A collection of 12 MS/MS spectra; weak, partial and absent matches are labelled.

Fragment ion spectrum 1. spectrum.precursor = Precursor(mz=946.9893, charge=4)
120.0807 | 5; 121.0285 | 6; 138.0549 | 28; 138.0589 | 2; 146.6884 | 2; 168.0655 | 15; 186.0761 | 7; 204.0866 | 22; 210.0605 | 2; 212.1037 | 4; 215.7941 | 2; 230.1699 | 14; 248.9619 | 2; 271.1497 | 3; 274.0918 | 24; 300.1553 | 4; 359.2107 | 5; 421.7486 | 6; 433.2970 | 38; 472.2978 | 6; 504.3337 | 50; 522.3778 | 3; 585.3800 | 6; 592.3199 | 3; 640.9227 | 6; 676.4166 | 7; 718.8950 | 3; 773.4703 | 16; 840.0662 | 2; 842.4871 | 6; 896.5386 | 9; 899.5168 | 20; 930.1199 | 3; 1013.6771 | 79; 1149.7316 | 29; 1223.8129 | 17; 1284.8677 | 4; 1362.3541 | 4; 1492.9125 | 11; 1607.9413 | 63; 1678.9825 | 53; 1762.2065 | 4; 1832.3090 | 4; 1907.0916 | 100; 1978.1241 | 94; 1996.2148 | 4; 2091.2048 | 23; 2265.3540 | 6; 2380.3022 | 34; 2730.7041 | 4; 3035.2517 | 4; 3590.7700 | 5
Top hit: (tmt)-ELLAK(tmt)PIGPDDAIDALSSDFTC(cam)GS(ph)PTAAGK(tmt) (0.99)
Precursor neutral mass: 3783.928 Da
Residues whose order the peaks leave open: A4-K5, P6-I7, P9-D10, S17-D19, F20-S24, T26-A27, G29-K30
Explained peaks:
120.0807 imm. F
230.1699 intact tag
300.1553 internal DAI
359.2107 b(1)
421.7486 y(7)-H3PO4++
433.2970 y(2)
472.2978 b(2)
504.3337 y(3)
585.3800 b(3)
640.9227 b(8)++
676.4166 y(5)
773.4703 y(6)
842.4871 y(7)-H3PO4
896.5386 b(13)++
899.5168 y(8)-H3PO4
1013.6771 b(5)
1223.8129 b(7)
1492.9125 b(10)
1607.9413 b(11)
1678.9825 b(12)
1907.0916 b(14)
1978.1241 b(15)
2091.2048 b(16)
2380.3022 b(19)

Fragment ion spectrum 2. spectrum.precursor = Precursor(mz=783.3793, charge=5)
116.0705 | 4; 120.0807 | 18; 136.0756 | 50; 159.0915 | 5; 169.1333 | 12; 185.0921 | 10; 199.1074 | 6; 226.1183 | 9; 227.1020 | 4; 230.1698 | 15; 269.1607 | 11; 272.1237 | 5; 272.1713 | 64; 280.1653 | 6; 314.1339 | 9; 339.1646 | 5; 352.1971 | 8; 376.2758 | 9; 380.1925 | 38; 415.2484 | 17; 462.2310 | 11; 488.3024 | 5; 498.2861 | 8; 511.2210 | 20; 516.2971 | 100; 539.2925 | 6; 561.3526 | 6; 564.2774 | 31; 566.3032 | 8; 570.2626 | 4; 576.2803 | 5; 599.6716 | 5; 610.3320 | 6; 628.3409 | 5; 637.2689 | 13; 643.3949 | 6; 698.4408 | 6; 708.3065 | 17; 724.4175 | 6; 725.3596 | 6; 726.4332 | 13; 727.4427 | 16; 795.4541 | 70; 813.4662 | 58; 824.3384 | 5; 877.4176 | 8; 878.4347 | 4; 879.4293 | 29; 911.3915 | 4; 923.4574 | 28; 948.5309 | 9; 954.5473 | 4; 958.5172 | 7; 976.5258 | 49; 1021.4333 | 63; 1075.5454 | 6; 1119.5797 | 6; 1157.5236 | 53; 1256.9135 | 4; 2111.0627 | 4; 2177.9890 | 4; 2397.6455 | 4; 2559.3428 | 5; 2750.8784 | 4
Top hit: (tmt)-GGATPLSYPSPGPQPPGPSWTATFDPVPTDAPTS(ph)PR (0.80); alternatively (tmt)-GGATPLSYPSPGPQPPGPSWTATFDPVPTDAPT(ph)SPR (0.05)
Precursor neutral mass: 3911.860 Da
Explained peaks for the first candidate:
120.0807 imm. F
136.0756 imm. Y
159.0915 imm. W
185.0921 internal PS
199.1074 internal TP
226.1183 internal PQ
230.1698 intact tag
272.1713 y(2)
314.1339 internal PTD
339.1646 internal PSPG
380.1925 internal PGPQ
415.2484 b(3)
462.2310 y(9)-H3PO4++
488.3024 a(4)
498.2861 b(4)-H2O
511.2210 y(9)++
516.2971 b(4)
539.2925 y(5)-H3PO4
564.2774 internal PSPGPQ
610.3320 y(6)-H3PO4
637.2689 y(5)
698.4408 a(6)
708.3065 y(6)
725.3596 y(7)-H3PO4
726.4332 b(6)
795.4541 b(7)-H2O
813.4662 b(7)
923.4574 y(9)-H3PO4
948.5309 a(8)
958.5172 b(8)-H2O
976.5258 b(8)
1021.4333 y(9)
1119.5797 y(11)-H3PO4

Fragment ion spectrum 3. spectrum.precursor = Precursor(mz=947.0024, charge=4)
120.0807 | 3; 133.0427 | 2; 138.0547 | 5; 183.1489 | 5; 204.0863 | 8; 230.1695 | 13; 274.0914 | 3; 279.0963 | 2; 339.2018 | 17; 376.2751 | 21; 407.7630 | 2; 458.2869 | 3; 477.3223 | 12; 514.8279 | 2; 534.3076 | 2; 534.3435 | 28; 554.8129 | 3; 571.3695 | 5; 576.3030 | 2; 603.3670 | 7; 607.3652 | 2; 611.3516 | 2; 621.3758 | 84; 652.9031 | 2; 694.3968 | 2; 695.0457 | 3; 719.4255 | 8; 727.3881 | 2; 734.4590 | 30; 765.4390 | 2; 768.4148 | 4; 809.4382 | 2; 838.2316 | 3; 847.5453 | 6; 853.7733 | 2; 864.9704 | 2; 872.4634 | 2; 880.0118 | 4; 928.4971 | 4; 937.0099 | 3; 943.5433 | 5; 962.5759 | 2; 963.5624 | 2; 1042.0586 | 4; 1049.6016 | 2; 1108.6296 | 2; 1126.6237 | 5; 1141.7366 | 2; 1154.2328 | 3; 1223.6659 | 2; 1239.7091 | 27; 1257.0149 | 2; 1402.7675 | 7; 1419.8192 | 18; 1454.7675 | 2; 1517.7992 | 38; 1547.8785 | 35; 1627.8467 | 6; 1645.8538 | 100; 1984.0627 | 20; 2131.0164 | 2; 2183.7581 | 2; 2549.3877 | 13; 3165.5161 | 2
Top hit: (tmt)-SK(tmt)S(ph)ATLLYDQPLQVFTGSSSSSDLISGTK(tmt) (0.75); alternatively (tmt)-S(ph)K(tmt)SATLLYDQPLQVFTGSSSSSDLISGTK(tmt) (0.20)
Precursor neutral mass: 3783.980 Da
Explained peaks for the first candidate:
120.0807 imm. F
230.1695 intact tag
279.0963 internal YD
339.2018 internal QPL
376.2751 y(1)
407.7630 b(4)-H3PO4++
458.2869 b(5)-H3PO4++
477.3223 y(2)
514.8279 b(6)-H3PO4++
534.3435 y(3)
554.8129 b(6)-H2O++
571.3695 b(7)-H3PO4++
603.3670 y(4)-H2O
611.3516 b(7)-H2O++
621.3758 y(4)
652.9031 b(8)-H3PO4++
734.4590 y(5)
847.5453 y(6)
928.4971 b(12)++
943.5433 b(13)-H3PO4++
962.5759 y(7)
1042.0586 b(14)++
1049.6016 y(8)
1126.6237 b(6)
1141.7366 b(7)-H3PO4
1223.6659 y(10)
1239.7091 b(7)
1402.7675 b(8)
1419.8192 b(9)-H3PO4
1517.7992 b(9)
1547.8785 b(10)-H3PO4
1627.8467 b(10)-H2O
1645.8538 b(10)
1984.0627 b(13)

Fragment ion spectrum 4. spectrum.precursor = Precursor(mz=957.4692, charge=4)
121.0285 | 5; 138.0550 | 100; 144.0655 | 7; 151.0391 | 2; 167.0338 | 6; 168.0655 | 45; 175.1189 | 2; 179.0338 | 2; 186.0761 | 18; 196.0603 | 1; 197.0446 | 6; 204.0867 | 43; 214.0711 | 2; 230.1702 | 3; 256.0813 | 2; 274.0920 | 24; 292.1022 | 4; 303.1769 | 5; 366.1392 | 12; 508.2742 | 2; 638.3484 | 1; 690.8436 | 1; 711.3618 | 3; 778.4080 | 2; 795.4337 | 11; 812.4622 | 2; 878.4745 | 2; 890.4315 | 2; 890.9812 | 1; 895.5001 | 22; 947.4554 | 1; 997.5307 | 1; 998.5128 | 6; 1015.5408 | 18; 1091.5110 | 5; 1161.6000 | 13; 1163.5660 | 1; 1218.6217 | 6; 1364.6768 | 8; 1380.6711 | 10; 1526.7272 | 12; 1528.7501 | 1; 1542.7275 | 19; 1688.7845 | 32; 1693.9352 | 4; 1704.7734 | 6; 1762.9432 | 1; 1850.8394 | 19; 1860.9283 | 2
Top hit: (tmt)-TSSHS(ph)PIK(tmt)NTAESPISESTATAGSGSSANLDAGR (0.40); alternatively (tmt)-TSS(ph)HSPIK(tmt)NTAESPISESTATAGSGSSANLDAGR (0.05); alternatively (tmt)-T(ph)SSHSPIK(tmt)NTAESPISESTATAGSGSSANLDAGR (0.05)
Precursor neutral mass: 3825.848 Da
Explained peaks for the first candidate:
175.1189 y(1)
230.1702 intact tag
303.1769 y(3)
711.3618 b(5)-H3PO4
890.4315 y(9)
890.9812 b(13)-H3PO4++
947.4554 y(10)
1091.5110 y(12)
1693.9352 b(12)-H3PO4
1860.9283 b(13)-H2O

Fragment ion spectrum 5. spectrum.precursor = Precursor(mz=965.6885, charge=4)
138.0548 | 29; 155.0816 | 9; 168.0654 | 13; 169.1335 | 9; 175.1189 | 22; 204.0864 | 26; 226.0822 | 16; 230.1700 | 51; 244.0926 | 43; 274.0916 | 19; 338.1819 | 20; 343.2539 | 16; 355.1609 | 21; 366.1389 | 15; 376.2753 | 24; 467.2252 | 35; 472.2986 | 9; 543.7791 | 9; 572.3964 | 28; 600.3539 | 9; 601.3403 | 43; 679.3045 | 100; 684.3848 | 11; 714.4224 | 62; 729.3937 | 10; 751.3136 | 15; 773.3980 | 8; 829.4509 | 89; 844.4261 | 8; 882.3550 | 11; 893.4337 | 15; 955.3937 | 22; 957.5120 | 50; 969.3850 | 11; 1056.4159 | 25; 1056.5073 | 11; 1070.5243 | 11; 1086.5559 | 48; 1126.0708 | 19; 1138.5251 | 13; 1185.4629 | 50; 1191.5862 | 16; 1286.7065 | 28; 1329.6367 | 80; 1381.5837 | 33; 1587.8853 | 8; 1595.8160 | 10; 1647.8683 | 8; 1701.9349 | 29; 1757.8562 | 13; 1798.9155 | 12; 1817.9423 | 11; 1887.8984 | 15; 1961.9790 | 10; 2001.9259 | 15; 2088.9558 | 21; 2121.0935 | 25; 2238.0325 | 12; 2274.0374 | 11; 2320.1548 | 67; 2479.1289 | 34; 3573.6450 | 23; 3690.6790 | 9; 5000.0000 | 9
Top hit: (tmt)-VSNQDS(ph)K(tmt)SPLGFYC(cam)DQNPVESSMC(cam)QSNSR (0.40); alternatively (tmt)-VSNQDSK(tmt)S(ph)PLGFYC(cam)DQNPVESSMC(cam)QSNSR (0.35); alternatively (tmt)-VSNQDSK(tmt)SPLGFY(ph)C(cam)DQNPVESSMC(cam)QSNSR (0.10)
Precursor neutral mass: 3858.725 Da
Explained peaks for the first candidate:
175.1189 y(1)
230.1700 intact tag
751.3136 y(6)
773.3980 b(5)
882.3550 y(7)
969.3850 y(8)
1056.4159 y(9)
1185.4629 y(10)
1286.7065 b(8)-H3PO4
1381.5837 y(12)
1798.9155 b(12)
1961.9790 b(13)
2479.1289 b(17)

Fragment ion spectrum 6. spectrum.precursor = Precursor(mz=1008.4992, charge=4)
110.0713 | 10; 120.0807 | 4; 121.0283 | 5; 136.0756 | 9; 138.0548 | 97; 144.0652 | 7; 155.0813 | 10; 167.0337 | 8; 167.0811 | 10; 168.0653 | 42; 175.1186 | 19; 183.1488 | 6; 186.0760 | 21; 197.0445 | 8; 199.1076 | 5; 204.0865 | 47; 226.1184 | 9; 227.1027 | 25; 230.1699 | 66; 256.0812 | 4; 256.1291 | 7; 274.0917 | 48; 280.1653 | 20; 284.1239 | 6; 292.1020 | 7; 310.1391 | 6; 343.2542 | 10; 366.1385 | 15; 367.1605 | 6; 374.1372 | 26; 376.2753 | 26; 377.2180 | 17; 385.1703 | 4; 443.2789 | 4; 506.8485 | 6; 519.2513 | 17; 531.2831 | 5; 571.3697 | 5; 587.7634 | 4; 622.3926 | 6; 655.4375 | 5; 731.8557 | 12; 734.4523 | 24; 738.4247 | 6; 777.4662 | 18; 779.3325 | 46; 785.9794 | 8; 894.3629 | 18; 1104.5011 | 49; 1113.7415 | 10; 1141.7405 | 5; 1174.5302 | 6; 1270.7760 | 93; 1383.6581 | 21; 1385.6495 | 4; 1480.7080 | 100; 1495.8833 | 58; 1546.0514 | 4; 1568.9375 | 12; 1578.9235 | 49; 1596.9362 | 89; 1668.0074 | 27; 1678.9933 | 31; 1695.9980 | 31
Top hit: (tmt)-LQALK(tmt)EEPQTVPEM(ox)PGETPPLS(ph)PIDMESQER (0.99)
Precursor neutral mass: 4029.968 Da
Residues whose order the peaks leave open: Q2-L4, P8-Q9, P12-S22, P23-I24, M26-E27, S28-E30
Explained peaks:
155.0813 internal PG
175.1186 y(1)
199.1076 internal TP
226.1184 internal PQ
227.1027 internal EP
230.1699 intact tag
284.1239 internal PGE
343.2542 b(1)
374.1372 internal PEM(ox)
385.1703 internal PGET
506.8485 b(5)++
519.2513 y(4)
571.3697 b(6)++
655.4375 b(4)
779.3325 y(6)
894.3629 y(7)
1104.5011 y(9)
1113.7415 a(6)
1141.7405 b(6)
1270.7760 b(7)
1383.6581 y(12)-H3PO4
1480.7080 y(13)-H3PO4
1495.8833 b(9)
1568.9375 a(10)
1578.9235 b(10)-H2O
1596.9362 b(10)
1668.0074 a(11)
1678.9933 b(11)-NH3
1695.9980 b(11)

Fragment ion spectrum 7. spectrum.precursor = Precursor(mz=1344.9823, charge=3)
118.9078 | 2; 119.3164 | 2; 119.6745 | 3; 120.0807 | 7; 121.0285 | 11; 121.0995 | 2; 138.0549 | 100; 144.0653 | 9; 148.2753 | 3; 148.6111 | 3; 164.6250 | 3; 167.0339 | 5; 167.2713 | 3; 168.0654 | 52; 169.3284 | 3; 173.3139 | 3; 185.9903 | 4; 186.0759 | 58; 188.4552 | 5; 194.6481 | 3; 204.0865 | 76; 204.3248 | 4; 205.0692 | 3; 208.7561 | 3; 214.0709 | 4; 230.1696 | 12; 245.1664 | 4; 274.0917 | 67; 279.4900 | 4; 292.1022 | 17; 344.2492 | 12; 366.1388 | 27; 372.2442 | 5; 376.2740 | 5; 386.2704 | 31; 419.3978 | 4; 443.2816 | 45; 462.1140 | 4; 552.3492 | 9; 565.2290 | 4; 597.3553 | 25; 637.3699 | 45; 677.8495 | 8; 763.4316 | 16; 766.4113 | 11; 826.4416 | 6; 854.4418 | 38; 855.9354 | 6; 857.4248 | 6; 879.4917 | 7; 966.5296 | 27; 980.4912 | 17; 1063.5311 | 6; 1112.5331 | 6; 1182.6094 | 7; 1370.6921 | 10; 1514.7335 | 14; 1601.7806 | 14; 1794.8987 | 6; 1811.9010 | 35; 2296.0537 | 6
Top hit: (tmt)-RPSQSSQVS(ph)EGSLSSFTFPLSGSSTSESLESSSK(tmt) (0.25); alternatively (tmt)-RPS(ph)QSSQVSEGSLSSFTFPLSGSSTSESLESSSK(tmt) (0.25); alternatively (tmt)-RPSQSS(ph)QVSEGSLSSFTFPLSGSSTSESLESSSK(tmt) (0.15); alternatively (tmt)-RPSQS(ph)SQVSEGSLSSFTFPLSGSSTSESLESSSK(tmt) (0.15)
Precursor neutral mass: 4031.925 Da
Explained peaks for the first candidate:
120.0807 imm. F
230.1696 intact tag
376.2740 y(1)
386.2704 b(1)
552.3492 b(3)-H2O
637.3699 y(4)
677.8495 b(11)-H3PO4++
766.4113 y(5)
879.4917 y(6)
966.5296 y(7)
1182.6094 y(9)
1370.6921 y(11)
1514.7335 y(13)
1601.7806 y(14)
1811.9010 y(16)

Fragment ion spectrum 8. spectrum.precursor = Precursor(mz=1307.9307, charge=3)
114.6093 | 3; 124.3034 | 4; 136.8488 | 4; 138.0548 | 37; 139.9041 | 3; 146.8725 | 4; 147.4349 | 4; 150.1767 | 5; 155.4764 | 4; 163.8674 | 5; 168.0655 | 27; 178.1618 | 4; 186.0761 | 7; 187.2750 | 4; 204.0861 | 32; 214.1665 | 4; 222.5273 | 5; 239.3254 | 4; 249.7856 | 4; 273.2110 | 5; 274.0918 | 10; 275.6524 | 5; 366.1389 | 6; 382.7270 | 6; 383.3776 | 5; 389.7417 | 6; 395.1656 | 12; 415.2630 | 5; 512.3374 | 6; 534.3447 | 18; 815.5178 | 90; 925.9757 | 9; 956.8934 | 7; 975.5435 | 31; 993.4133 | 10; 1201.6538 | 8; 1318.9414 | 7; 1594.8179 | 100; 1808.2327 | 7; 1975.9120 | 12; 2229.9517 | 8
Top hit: (ac)-AEPSAATQSHSISSSSFGAEPSAPGGGGS(ph)PGAC(cam)PALGTK(tmt) (0.45)
Precursor neutral mass: 3920.770 Da
Explained peaks:
534.3447 y(3)
815.5178 y(6)
975.5435 y(7)
1594.8179 y(16)-H3PO4
2229.9517 b(23)

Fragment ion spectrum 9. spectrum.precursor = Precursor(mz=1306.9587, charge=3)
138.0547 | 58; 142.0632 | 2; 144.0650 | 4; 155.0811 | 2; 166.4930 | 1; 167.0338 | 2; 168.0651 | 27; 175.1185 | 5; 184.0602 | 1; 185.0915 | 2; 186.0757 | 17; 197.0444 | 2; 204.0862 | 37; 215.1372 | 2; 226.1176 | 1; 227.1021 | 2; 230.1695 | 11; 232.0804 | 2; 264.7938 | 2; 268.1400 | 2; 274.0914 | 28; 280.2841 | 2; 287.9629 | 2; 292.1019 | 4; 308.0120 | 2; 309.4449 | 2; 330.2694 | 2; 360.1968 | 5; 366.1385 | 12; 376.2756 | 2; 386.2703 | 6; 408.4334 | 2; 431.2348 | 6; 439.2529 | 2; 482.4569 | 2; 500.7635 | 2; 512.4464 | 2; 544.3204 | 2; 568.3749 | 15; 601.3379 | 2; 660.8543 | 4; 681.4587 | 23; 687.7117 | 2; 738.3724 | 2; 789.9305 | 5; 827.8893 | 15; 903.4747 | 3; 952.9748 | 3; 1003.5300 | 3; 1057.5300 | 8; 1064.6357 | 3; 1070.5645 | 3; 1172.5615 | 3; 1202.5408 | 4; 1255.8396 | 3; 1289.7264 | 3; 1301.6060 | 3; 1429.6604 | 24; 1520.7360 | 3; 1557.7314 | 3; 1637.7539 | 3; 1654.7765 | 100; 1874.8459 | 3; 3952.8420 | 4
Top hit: (tmt)-RLS(ph)LPNTAWGSPSPEAAGYPGAGAEDEQQQLAANR (0.40); alternatively (tmt)-RLSLPNTAWGSPS(ph)PEAAGYPGAGAEDEQQQLAANR (0.25); alternatively (tmt)-RLSLPNTAWGS(ph)PSPEAAGYPGAGAEDEQQQLAANR (0.20)
Precursor neutral mass: 3917.854 Da
Explained peaks for the first candidate:
155.0811 internal PG
175.1185 y(1)
185.0915 internal SP
226.1176 internal PGA
227.1021 internal PE
230.1695 intact tag
360.1968 y(3)
386.2703 b(1)
431.2348 y(4)
544.3204 y(5)
568.3749 b(3)-H3PO4
681.4587 b(4)-H3PO4
789.9305 b(13)-H3PO4++
827.8893 y(16)++
1057.5300 y(9)
1064.6357 b(8)-H3PO4
1172.5615 y(10)
1301.6060 y(11)
1429.6604 y(13)
1557.7314 y(15)
1637.7539 y(16)-NH3
1654.7765 y(16)
1874.8459 y(18)

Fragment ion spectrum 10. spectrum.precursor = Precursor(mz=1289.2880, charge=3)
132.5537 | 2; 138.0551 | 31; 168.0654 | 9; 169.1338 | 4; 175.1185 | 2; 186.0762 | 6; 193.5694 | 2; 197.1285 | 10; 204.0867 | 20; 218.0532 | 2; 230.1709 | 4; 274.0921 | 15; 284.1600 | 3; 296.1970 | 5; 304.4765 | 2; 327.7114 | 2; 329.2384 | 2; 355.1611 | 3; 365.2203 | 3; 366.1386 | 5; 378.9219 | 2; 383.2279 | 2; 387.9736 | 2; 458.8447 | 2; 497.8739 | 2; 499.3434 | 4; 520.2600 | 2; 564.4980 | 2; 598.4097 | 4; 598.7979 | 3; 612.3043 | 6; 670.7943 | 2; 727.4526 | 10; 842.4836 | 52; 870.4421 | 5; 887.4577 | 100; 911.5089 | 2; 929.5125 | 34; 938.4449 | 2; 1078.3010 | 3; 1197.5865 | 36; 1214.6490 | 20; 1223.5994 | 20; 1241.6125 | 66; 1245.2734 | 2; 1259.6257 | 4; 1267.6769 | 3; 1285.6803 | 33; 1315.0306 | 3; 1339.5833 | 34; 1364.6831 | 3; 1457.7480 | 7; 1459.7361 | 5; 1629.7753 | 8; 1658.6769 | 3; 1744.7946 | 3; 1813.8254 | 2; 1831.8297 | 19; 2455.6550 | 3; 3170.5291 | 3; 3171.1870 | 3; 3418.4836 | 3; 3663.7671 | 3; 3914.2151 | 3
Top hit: (tmt)-VGLVEDSPSTAGDGDDSPVVSLTVPSTS(ph)PPSSSGLSR (0.60); alternatively (tmt)-VGLVEDSPSTAGDGDDSPVVSLTVPS(ph)TSPPSSSGLSR (0.15); alternatively (tmt)-VGLVEDSPSTAGDGDDSPVVSLTVPST(ph)SPPSSSGLSR (0.05)
Precursor neutral mass: 3864.842 Da
Explained peaks for the first candidate:
169.1338 internal PV-CO
175.1185 y(1)
197.1285 internal PV
230.1709 intact tag
284.1600 internal SPV
296.1970 internal PVV
329.2384 b(1)
383.2279 internal SPVV
499.3434 b(3)
598.4097 b(4)
727.4526 b(5)
842.4836 b(6)
887.4577 y(9)
911.5089 b(7)-H2O
929.5125 b(7)
1214.6490 b(10)
1241.6125 y(13)-H3PO4
1267.6769 b(11)-H2O
1285.6803 b(11)
1339.5833 y(13)
1629.7753 b(15)
1744.7946 b(16)
1813.8254 b(17)-H2O
1831.8297 b(17)

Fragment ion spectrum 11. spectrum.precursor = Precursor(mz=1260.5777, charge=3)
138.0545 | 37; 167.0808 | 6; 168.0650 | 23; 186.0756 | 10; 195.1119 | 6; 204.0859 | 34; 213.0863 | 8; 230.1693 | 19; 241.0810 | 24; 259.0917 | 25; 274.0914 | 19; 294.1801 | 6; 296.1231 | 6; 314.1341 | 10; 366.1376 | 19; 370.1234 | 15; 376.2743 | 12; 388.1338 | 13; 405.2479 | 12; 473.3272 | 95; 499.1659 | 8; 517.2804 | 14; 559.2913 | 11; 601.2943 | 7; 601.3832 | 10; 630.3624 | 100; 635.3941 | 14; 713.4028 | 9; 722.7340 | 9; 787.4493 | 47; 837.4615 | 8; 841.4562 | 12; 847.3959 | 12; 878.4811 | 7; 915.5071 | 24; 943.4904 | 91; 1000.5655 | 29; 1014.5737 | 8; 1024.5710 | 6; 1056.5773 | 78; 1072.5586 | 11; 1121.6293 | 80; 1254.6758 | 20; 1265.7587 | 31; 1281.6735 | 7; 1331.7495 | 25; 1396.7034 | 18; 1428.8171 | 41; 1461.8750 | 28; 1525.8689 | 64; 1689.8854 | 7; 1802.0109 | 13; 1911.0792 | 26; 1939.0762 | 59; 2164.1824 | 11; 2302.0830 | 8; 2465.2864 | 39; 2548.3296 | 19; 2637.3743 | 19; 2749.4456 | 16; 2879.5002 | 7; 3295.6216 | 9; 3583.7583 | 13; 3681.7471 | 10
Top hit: (tmt)-APYAPGTLPDS(ph)PPDSGSEAYS(ph)PQQVNEPHLLR (0.25); alternatively (tmt)-APYAPGTLPDS(ph)PPDSGSEAY(ph)SPQQVNEPHLLR (0.10); alternatively (tmt)-APYAPGTLPDS(ph)PPDS(ph)GSEAYSPQQVNEPHLLR (0.05); alternatively (tmt)-APYAPGTLPDS(ph)PPDSGS(ph)EAYSPQQVNEPHLLR (0.05)
Precursor neutral mass: 3778.711 Da
Explained peaks for the first candidate:
230.1693 intact tag
635.3941 y(5)
878.4811 y(7)
1000.5655 b(8)
1281.6735 b(11)-H3PO4

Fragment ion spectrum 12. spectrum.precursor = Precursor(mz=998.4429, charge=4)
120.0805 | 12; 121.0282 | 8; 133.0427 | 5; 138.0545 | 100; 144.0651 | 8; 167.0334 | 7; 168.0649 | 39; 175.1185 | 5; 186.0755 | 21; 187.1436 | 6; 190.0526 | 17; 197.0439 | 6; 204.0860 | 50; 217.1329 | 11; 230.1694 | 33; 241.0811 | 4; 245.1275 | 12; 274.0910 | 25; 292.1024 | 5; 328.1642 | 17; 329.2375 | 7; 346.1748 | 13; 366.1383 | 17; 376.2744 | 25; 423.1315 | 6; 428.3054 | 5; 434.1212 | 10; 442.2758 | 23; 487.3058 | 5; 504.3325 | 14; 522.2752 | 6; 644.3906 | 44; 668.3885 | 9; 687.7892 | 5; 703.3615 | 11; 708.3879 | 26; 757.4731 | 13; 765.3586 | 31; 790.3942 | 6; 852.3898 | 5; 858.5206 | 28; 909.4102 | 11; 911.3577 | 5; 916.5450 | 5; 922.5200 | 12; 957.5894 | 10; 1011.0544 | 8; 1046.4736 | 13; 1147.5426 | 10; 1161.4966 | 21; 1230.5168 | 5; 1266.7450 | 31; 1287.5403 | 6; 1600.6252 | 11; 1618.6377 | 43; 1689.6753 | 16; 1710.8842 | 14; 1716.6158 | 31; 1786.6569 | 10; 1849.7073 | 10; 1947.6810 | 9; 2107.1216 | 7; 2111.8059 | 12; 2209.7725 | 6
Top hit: (tmt)-YEQDSGHDS(ph)GSEDAC(cam)FDSSQPFTLVTIGM(ox)QK(tmt) (0.55); alternatively (tmt)-YEQDSGHDSGS(ph)EDAC(cam)FDSSQPFTLVTIGM(ox)QK(tmt) (0.45)
Precursor neutral mass: 3989.742 Da
Explained peaks for the first candidate:
120.0805 imm. F
133.0427 imm. C(cam)
230.1694 intact tag
328.1642 internal PFT-H2O
346.1748 internal PFT
376.2744 y(1)
423.1315 internal C(cam)FD
487.3058 y(2)-NH3
504.3325 y(2)
522.2752 b(2)
644.3906 y(4)-CH4SO
687.7892 b(11)-H3PO4++
708.3879 y(4)
757.4731 y(5)-CH4SO
765.3586 b(4)
852.3898 b(5)
858.5206 y(6)-CH4SO
909.4102 b(6)
922.5200 y(6)
957.5894 y(7)-CH4SO
1046.4736 b(7)
1161.4966 b(8)
1230.5168 b(9)-H3PO4
1287.5403 b(10)-H3PO4
1618.6377 b(13)-H3PO4
1689.6753 b(14)-H3PO4
1716.6158 b(13)
1849.7073 b(15)-H3PO4
1947.6810 b(15)
2111.8059 b(17)-H3PO4
2209.7725 b(17)

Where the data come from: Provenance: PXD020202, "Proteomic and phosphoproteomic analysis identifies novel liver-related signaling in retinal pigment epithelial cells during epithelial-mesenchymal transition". Sample species: Homo sapiens. Proteolysis was carried out with trypsin. Which instrument? Q Exactive. Charge deconvolution was applied to those fragments whose charge was readable.